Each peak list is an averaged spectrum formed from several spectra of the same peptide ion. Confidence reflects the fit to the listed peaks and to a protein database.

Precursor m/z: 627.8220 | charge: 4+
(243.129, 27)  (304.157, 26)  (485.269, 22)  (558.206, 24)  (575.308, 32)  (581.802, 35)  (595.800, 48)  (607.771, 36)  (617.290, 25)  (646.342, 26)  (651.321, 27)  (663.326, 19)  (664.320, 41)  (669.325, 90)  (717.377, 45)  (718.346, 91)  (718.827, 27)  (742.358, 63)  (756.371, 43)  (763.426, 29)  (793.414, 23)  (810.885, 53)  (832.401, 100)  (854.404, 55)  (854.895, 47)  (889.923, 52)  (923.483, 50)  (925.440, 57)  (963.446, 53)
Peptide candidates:
#1 ELLFGVAASHGLVGGHMDAATGEIR 99%
Mods: none; Molecular formula: C109H174N32O34S; Calculated monoisotopic mass: 2507.2591 Da; Order not fixed by the main ion series: E1-L2, G5-V6, G11-V13, G14-H16, T21-R25
Interpreted peaks:
(243.129, 27)(b2)  (304.157, 26)(internal FGV)  (485.269, 22)(b4-H2O)  (558.206, 24)(unknown)  (575.308, 32)(y5)  (581.802, 35)(unknown)  (595.800, 48)(unknown)  (607.771, 36)(y12++)  (617.290, 25)(y19+++)  (646.342, 26)(y6)  (651.321, 27)(unknown)  (663.326, 19)(unknown)  (664.320, 41)(unknown)  (669.325, 90)(y21+++)  (717.377, 45)(y7)  (718.346, 91)(y22+++)  (718.827, 27)(unknown)  (742.358, 63)(y15++)  (756.371, 43)(unknown)  (763.426, 29)(unknown)  (793.414, 23)(unknown)  (810.885, 53)(y16++)  (832.401, 100)(y8)  (854.404, 55)(y17++)  (854.895, 47)(y17++ iso1)  (889.923, 52)(y18++)  (923.483, 50)(unknown)  (925.440, 57)(y19++)  (963.446, 53)(y9)

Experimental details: Species of origin: Zea mays. Fragmentation by CID.